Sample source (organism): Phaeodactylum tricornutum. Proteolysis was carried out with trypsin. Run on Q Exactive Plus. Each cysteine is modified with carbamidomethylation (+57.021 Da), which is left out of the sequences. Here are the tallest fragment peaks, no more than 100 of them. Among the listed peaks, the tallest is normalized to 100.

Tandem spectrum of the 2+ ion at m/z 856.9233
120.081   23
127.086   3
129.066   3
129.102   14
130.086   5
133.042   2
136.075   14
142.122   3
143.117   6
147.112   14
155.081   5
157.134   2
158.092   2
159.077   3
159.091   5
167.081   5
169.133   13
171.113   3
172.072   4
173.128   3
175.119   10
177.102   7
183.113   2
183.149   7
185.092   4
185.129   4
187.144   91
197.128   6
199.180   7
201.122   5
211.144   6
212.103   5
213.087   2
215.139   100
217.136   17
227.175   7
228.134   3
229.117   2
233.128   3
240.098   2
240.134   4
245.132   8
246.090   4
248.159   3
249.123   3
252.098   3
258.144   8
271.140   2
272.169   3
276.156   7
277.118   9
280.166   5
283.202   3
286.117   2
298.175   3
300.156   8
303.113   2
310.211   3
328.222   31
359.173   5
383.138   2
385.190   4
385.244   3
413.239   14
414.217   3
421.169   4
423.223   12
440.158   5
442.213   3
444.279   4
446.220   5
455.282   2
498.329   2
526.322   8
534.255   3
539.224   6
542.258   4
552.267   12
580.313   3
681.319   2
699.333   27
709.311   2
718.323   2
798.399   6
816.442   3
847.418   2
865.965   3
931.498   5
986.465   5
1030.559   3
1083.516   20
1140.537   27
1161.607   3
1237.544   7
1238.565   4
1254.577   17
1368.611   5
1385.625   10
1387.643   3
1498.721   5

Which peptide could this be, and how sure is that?
TIIMNGPMGVFEFEK [confident]

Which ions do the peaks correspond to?
120.081: imm(F) | 127.086: internal GP-CO | 129.102: y1-H2O | 130.086: y1-NH3 | 147.112: y1 | 155.081: internal GP | 172.072: internal NG | 187.144: a2 | 197.128: b2-H2O | 199.180: internal II-CO | 215.139: b2 | 217.136: internal IM-CO | 227.175: internal II | 245.132: internal IM | 246.090: internal MN | 249.123: internal FE-CO | 258.144: y2-H2O | 276.156: y2 | 277.118: internal FE | 303.113: internal MNG | 310.211: b3-H2O | 328.222: b3 | 359.173: internal IMN | 385.190: internal PMGV | 423.223: y3 | 534.255: y4-H2O | 542.258: y9 2+ | 552.267: y4 | 681.319: y5-H2O | 699.333: y5 | 798.399: y6 | 986.465: y8 | 1083.516: y9 | 1140.537: y10 | 1237.544: y11-NH3 | 1254.577: y11 | 1368.611: y12-NH3 | 1385.625: y12 | 1498.721: y13

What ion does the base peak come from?
That's b2 at m/z 215.139, in other words the first 2 residues (TI), charge 1+.

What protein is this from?
Phosphoglycerate kinase (PGK1, Q9M7P7), residues 356 to 370.